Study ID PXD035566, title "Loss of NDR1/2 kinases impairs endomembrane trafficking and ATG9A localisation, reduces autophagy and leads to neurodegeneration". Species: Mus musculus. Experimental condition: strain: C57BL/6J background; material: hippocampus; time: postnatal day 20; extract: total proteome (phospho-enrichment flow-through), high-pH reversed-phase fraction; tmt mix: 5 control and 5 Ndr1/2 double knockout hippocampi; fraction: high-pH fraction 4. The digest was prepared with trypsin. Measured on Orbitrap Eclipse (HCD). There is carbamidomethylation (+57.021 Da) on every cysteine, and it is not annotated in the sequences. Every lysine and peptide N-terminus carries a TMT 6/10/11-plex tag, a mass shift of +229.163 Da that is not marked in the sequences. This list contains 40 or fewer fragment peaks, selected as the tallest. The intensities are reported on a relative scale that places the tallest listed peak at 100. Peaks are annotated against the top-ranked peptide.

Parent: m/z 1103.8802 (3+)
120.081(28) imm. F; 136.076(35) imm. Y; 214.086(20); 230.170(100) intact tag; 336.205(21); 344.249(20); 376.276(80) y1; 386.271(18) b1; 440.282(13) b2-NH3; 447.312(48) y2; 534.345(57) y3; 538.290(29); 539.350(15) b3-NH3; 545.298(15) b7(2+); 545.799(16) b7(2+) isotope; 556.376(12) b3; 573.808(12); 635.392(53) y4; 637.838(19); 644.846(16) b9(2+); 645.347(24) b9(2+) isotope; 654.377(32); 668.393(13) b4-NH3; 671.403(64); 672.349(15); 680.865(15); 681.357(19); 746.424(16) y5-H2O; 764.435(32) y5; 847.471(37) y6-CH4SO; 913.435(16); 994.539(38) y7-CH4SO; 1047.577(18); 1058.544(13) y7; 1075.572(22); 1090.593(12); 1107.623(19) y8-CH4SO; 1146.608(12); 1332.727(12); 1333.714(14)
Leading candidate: RAVEFQEAQAYADDN[+0.9840]SLLFM[+15.9949]ETSAK
Conf.: 0.40
Runners-up: RAVEFQEAQ[+0.9840]AYADDNSLLFM[+15.9949]ETSAK (0.30); RAVEFQ[+0.9840]EAQAYADDNSLLFM[+15.9949]ETSAK (0.05)
Same sequence; the site is what is uncertain.
Observed mass: 3308.619 Da